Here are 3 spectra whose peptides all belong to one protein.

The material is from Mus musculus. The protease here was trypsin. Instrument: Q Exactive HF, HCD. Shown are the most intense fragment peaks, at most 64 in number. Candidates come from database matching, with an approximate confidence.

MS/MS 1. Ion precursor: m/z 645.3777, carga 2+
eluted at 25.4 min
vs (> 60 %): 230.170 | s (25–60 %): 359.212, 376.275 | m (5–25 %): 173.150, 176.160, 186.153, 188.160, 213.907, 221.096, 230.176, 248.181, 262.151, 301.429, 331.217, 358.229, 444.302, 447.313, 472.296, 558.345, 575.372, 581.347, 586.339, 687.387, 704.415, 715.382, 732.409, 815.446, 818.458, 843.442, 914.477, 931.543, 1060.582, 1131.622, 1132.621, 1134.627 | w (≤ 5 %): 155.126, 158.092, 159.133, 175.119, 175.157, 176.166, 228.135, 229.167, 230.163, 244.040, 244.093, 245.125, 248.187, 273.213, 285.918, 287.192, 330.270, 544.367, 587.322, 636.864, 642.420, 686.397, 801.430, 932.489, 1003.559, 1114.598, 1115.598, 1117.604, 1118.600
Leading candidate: [TMT6plex]-ELNEQAK[TMT6plex]
Est. probability: 99%
Assignments: 228.135 is int LN | 230.170 is tag ion | 244.093 is int NE | 331.217 is a1 | 359.212 is b1 | 376.275 is y1 | 444.302 is a2 | 447.313 is y2 | 472.296 is b2 | 558.345 is a3 | 575.372 is y3 | 586.339 is b3 | 636.864 is prec-NH3++ | 686.397 is y4-H2O | 687.387 is y4-NH3 | 704.415 is y4 | 715.382 is b4 | 801.430 is y5-NH3 | 815.446 is a5 | 818.458 is y5 | 843.442 is b5 | 914.477 is b6 | 931.543 is y6

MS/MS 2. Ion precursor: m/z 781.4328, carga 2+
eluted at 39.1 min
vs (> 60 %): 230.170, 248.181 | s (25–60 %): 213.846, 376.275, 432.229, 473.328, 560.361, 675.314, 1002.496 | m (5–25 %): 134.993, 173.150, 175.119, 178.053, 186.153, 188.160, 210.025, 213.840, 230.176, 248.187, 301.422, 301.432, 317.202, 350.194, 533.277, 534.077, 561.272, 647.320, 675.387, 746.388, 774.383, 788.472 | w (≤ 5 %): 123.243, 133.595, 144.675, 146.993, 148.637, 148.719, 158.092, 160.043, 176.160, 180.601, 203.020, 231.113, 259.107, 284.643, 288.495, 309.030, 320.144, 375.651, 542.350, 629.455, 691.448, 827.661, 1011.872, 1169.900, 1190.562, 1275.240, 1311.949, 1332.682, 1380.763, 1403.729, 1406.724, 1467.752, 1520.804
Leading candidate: [TMT6plex]-SDENVLDSPK[TMT6plex]
Est. probability: 90%
Assignments: 230.170 is tag ion | 317.202 is b1 | 376.275 is y1 | 432.229 is b2 | 473.328 is y2 | 533.277 is a3 | 542.350 is y3-H2O | 560.361 is y3 | 561.272 is b3 | 647.320 is a4 | 675.314 is b4 | 675.387 is y4 | 746.388 is a5 | 774.383 is b5 | 788.472 is y5 | 1002.496 is b7

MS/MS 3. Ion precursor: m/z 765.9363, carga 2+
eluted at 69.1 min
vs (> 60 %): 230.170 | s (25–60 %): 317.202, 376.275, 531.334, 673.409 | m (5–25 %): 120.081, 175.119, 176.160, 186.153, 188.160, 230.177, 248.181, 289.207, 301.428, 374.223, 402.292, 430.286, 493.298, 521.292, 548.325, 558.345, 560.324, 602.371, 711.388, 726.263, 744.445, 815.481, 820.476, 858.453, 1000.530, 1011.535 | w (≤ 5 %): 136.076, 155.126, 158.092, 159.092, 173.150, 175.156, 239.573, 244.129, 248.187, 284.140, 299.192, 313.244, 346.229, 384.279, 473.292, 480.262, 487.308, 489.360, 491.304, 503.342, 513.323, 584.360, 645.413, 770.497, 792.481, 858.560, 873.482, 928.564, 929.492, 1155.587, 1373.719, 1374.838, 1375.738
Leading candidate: [TMT6plex]-SLTAAFYGDK[TMT6plex]
Est. probability: 99%
Assignments: 120.081 is immonium F | 136.076 is immonium Y | 230.170 is tag ion | 244.129 is int TAA | 289.207 is a1 | 317.202 is b1 | 376.275 is y1 | 402.292 is a2 | 430.286 is b2 | 473.292 is y2-H2O | 491.304 is y2 | 503.342 is a3 | 513.323 is b3-H2O | 531.334 is b3 | 548.325 is y3 | 584.360 is b4-H2O | 602.371 is b4 | 645.413 is a5 | 673.409 is b5 | 711.388 is y4 | 792.481 is a6 | 820.476 is b6 | 858.453 is y5 | 929.492 is y6 | 1000.530 is y7 | 1155.587 is b9

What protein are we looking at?
Bridge-like lipid transfer protein family member 1 (Bltp1, A2AAE1).